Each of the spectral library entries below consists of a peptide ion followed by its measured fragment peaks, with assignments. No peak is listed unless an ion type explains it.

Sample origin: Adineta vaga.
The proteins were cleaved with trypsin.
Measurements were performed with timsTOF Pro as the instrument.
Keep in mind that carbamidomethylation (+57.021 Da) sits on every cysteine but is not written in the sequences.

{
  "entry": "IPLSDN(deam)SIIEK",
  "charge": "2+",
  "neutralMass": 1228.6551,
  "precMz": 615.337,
  "mz": [1116.583, 1098.581, 1019.525, 906.443, 841.428, 823.419, 819.411, 801.410, 728.347, 710.337, 704.388, 686.370, 606.324, 589.359, 558.793, 549.789, 526.291, 413.204, 389.240, 298.177],
  "intensity": [291, 79, 656, 1000, 160, 113, 198, 89, 139, 210, 246, 102, 107, 154, 927, 143, 83, 100, 212, 73],
  "assignment": ["y10", "y10-H2O", "y9", "y8", "b8", "b8-H2O", "y7", "y7-H2O", "b7", "b7-H2O", "y6", "y6-H2O", "precursor-H2O²⁺", "y5", "y10²⁺", "y10-H2O²⁺", "b5", "internal-PLSD", "y3", "internal-PLS"]
}
Probability correct: 99%

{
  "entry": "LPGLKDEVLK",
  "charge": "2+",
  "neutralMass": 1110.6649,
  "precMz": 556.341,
  "mz": [998.592, 965.560, 901.540, 852.485, 844.519, 824.487, 753.415, 731.432, 640.332, 624.375, 603.337, 585.322, 511.289, 499.799, 472.244, 451.274, 396.262, 344.145],
  "intensity": [196, 42, 321, 312, 87, 46, 107, 241, 169, 48, 105, 48, 33, 1000, 34, 157, 56, 77],
  "assignment": ["y9", "b9", "y8", "b8", "y7", "a8", "b7", "y6", "internal-PGLKDE", "b6", "y5", "y5-H2O", "internal-PGLKD", "y9²⁺", "internal-KDEV", "y8²⁺", "internal-PGLK", "internal-DEV"]
}
Probability correct: 99%